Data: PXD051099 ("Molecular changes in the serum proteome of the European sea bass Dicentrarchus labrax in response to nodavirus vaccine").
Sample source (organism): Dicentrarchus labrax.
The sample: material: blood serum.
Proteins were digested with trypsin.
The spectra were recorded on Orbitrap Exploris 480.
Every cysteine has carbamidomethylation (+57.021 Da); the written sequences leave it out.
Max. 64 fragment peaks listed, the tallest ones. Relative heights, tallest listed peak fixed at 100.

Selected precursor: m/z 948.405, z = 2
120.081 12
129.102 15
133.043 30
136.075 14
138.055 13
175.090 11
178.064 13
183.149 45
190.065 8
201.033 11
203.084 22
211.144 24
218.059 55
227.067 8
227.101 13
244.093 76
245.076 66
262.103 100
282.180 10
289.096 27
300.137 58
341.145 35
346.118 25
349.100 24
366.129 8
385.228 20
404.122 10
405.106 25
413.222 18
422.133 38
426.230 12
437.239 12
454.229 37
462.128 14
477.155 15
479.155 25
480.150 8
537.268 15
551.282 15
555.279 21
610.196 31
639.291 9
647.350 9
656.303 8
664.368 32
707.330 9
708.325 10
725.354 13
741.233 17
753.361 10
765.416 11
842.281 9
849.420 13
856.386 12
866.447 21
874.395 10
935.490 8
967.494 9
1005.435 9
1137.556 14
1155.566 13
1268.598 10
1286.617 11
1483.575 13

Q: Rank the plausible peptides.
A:
#1 MAPLPENITSTMMGCQD [0.99]

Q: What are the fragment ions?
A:
| m/z | ion |
|---|---|
| 133.043 | C(cam) immonium |
| 175.090 | a2 |
| 183.149 | int PL-CO |
| 190.065 | int GC-CO |
| 203.084 | b2 |
| 211.144 | int PL |
| 218.059 | int GC |
| 227.101 | int PE |
| 244.093 | y2-H2O |
| 245.076 | y2-NH3 |
| 262.103 | y2 |
| 282.180 | int APL |
| 289.096 | int CQ |
| 300.137 | b3 |
| 341.145 | int PEN |
| 346.118 | int GCQ |
| 349.100 | int MGC |
| 385.228 | a4 |
| 404.122 | y3-H2O |
| 405.106 | y3-NH3 |
| 413.222 | b4 |
| 422.133 | y3 |
| 437.239 | int PLPE |
| 454.229 | int LPEN |
| 462.128 | y4-NH3 |
| 477.155 | int MGCQ |
| 479.155 | y4 |
| 551.282 | int PLPEN |
| 555.279 | int PENIT |
| 610.196 | y5 |
| 664.368 | int PLPENI |
| 741.233 | y6 |
| 753.361 | b7 |
| 842.281 | y7 |
| 849.420 | b8-NH3 |
| 866.447 | b8 |
| 967.494 | b9 |
| 1137.556 | b11-H2O |
| 1155.566 | b11 |
| 1268.598 | b12-H2O |
| 1286.617 | b12 |
| 1483.575 | y13 |